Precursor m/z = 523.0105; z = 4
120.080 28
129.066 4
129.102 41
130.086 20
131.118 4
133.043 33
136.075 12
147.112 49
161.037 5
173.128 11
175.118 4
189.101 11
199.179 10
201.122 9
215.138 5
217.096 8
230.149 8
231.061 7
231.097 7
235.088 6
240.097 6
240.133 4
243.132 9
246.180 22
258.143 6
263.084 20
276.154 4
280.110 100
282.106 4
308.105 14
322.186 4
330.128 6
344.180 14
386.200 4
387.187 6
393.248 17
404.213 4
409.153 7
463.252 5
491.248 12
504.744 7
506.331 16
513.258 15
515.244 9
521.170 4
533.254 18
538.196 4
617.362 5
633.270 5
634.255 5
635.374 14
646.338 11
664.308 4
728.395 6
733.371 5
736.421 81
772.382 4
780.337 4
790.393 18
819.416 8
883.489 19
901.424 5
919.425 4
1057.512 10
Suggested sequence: TKLEQQVDDLEGSLEQEK (confidence 0.99)
PTMs: none
Formula: C87H145N23O36
Theoretical neutral mass: 2088.0223 Da
Explained intensity: 29%
Cleavages seen: 11 of 17
Observed mass: 2088.013 Da
Matched peaks:
m/z 129.102: y1-H2O
m/z 130.086: y1-NH3
m/z 147.112: y1
m/z 230.149: b2
m/z 258.143: y2-H2O
m/z 276.154: y2
m/z 330.128: internal VDD
m/z 386.200: y3-H2O
m/z 387.187: y3-NH3
m/z 404.213: y3
m/z 515.244: y4-H2O
m/z 533.254: y4
m/z 646.338: y5
m/z 728.395: b6
m/z 733.371: y6
m/z 772.382: y7-H2O
m/z 790.393: y7
m/z 901.424: y8-H2O
m/z 919.425: y8
m/z 1057.512: b9
Probably co-isolated: C(cam)FTELFVK [z=2] - y2 246.180, b2 308.105, y3 393.248, b3 409.153, y4 506.331, b4 538.196, y5 635.374, y6 736.421, y7 883.489

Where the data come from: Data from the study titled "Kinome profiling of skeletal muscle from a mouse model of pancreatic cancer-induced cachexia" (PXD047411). In terms of species, the sample is from Mus musculus. The study examines how pancreatic cancer-induced cachexia changes the active kinome of skeletal muscle. Mice received orthotopic pancreatic cancer cells or a sham surgery. Quadriceps muscle was collected when tumour-bearing mice showed cachexia and was profiled by kinase inhibitor bead enrichment and LC-MS/MS. The sample: strain: C57BL/6J; material: quadriceps muscle; extract: multiplexed kinase inhibitor bead enrichment. For digestion, trypsin was used. Which instrument and fragmentation? Q Exactive HF and HCD.